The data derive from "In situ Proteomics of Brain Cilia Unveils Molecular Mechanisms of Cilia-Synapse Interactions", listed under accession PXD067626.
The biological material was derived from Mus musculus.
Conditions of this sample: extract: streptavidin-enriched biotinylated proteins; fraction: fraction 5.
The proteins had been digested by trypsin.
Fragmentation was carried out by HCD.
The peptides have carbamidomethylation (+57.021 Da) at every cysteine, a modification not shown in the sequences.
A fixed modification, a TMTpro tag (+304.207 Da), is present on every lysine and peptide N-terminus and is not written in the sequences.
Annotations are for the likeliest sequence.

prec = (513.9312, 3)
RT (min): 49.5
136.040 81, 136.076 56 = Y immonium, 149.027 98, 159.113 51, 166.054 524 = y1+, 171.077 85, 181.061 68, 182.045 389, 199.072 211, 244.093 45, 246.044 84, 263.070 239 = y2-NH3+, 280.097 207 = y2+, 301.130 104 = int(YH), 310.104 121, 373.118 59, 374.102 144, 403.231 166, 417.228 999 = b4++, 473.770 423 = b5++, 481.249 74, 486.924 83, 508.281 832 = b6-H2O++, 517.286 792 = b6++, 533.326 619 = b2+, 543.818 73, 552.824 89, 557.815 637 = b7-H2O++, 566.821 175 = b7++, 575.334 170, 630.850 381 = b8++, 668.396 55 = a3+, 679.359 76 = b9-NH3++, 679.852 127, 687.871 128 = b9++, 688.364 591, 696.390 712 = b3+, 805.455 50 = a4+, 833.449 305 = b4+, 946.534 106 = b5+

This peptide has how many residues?
10 amino acid residues.

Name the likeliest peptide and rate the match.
{"LDYHISVQNM(ox)": 0.99}

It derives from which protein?
ATP synthase peripheral stalk subunit b, mitochondrial (Atp5pb, Q9CQQ7), residues 197 to 206.

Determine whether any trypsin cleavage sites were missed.
No missed cleavages.

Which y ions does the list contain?
y1 and y2.